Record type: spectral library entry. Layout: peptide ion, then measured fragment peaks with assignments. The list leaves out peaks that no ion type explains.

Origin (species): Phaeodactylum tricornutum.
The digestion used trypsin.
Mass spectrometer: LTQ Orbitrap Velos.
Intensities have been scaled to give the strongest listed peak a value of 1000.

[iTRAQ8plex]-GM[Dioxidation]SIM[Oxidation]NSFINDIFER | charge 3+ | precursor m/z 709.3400
(173.128, 117) = internal SI-CO,(175.119, 349) = y1,(201.124, 84) = internal SI,(229.118, 82) = internal DI,(262.086, 218) = internal M[Oxidation]N,(305.212, 206) = intact tag
(343.162, 127) = internal IND,(349.119, 103) = internal M[Oxidation]NS,(362.232, 206) = b1,(434.207, 91) = y3-NH3,(451.230, 314) = y3,(525.261, 95) = b2
(564.313, 401) = y4,(594.287, 228) = b3-H2O,(612.294, 183) = b3,(679.340, 227) = y5,(725.375, 98) = b4,(776.357, 85) = y6-NH3
(793.384, 1000) = y6,(906.468, 919) = y7,(1053.535, 549) = y8,(1140.566, 275) = y9,(1237.591, 112) = y10-NH3,(1254.609, 394) = y10
P(correct): 0.90

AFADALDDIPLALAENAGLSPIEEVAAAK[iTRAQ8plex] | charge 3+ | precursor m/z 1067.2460
(183.149, 298) = internal IP-CO,(186.087, 82) = internal NA,(191.118, 146) = a2,(211.144, 181) = internal IP,(219.112, 281) = b2,(258.109, 95) = internal ADA
(282.181, 170) = internal PLA,(300.155, 112) = internal DAL,(340.185, 176) = internal PIE,(371.192, 88) = internal ADAL,(395.266, 189) = internal IPLA,(405.176, 240) = b4
(415.182, 109) = internal DALD,(448.215, 87) = a5,(451.315, 775) = y1,(469.229, 252) = internal PIEE,(476.213, 231) = b5,(522.351, 710) = y2
(561.305, 91) = a6,(568.296, 133) = internal PIEEV,(589.297, 188) = b6,(593.390, 657) = y3,(595.344, 136) = internal PLALAE,(616.359, 161) = y9^2
(664.427, 913) = y4,(704.326, 166) = b7,(763.488, 277) = y5,(819.350, 536) = b8,(892.535, 287) = y6,(932.434, 353) = b9
(1020.556, 84) = y18-H2O^2,(1021.575, 388) = y7,(1134.657, 138) = y8,(1231.713, 1000) = y9,(1318.748, 536) = y10,(1488.856, 237) = y12
P(correct): 0.99

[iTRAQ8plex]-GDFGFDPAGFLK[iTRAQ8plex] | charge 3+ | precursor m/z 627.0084
(141.102, 132) = internal PA-CO,(169.097, 119) = internal PA,(177.102, 82) = internal FG-CO,(185.092, 42) = internal DP-CO,(205.097, 53) = internal FG,(213.087, 41) = internal DP
(226.118, 151) = internal PAG,(263.102, 70) = internal DF,(282.704, 56) = y2^2,(284.124, 34) = internal DPA,(305.208, 122) = intact tag,(320.124, 58) = internal DFG
(362.231, 53) = b1,(451.314, 726) = y1,(468.793, 151) = y6^2,(477.257, 282) = b2,(564.398, 460) = y2,(624.321, 137) = b3
(681.346, 377) = b4,(711.467, 137) = y3,(768.488, 398) = y4,(800.421, 87) = a5,(828.414, 175) = b5,(839.527, 125) = y5
(925.432, 32) = b6-H2O,(936.576, 122) = y6,(943.443, 1000) = b6,(1111.526, 32) = b8,(1168.554, 196) = b9
P(correct): 0.99